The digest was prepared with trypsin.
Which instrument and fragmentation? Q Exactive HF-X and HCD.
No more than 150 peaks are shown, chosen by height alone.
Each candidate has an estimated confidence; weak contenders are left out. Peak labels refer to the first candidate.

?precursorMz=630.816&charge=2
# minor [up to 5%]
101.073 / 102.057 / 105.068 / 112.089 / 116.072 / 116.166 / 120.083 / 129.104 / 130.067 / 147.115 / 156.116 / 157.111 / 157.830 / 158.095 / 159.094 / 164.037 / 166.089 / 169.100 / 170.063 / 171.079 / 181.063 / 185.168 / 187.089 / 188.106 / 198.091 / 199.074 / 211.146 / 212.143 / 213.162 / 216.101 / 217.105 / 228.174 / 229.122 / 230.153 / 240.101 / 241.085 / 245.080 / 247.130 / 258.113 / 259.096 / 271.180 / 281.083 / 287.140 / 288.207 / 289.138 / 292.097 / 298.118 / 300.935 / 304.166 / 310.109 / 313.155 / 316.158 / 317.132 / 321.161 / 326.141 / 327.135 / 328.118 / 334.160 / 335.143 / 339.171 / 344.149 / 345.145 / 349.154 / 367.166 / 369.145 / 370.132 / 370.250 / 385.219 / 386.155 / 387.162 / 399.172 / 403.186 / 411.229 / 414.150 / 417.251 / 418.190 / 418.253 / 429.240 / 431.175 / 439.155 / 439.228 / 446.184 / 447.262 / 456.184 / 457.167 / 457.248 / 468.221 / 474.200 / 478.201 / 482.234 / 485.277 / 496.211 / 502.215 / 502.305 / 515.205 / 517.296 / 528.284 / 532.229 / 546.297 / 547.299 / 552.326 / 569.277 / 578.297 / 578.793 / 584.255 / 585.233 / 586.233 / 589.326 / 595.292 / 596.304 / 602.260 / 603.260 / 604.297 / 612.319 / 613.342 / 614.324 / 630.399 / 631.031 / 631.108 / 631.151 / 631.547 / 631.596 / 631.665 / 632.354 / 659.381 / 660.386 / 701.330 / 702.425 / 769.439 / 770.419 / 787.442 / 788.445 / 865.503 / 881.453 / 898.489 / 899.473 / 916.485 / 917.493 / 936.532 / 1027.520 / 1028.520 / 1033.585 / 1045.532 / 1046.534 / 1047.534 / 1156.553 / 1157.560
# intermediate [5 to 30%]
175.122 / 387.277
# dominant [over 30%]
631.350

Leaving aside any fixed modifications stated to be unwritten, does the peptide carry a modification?
No.

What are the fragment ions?
175.122	y(1)
304.166	y(2)
417.251	y(3)
546.297	y(4)
659.381	y(5)
787.442	y(6)
916.485	y(7)
1045.532	y(8)
216.101	b(2)
345.145	b(3)
157.111	y(1)-H2O
158.095	y(1)-NH3
287.140	y(2)-NH3
528.284	y(4)-H2O
770.419	y(6)-NH3
385.219	y(6)-H2O++
1027.520	y(8)-H2O
578.297	y(9)-H2O++
198.091	b(2)-H2O
199.074	b(2)-NH3
327.135	b(3)-H2O
328.118	b(3)-NH3
456.184	b(4)-H2O
457.167	b(4)-NH3
188.106	a(2)
101.073	immonium Q
102.057	immonium E
112.089	immonium R-NH3
217.105	b(2) isotope
418.253	y(3) isotope
547.299	y(4) isotope
660.386	y(5) isotope
788.445	y(6) isotope
917.493	y(7) isotope
1028.520	y(8)-H2O isotope
1046.534	y(8) isotope
1047.534	y(8) 2nd isotope

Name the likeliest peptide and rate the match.
* SQEEQIEIER - very strong, 99%

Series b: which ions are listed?
b2 and b3.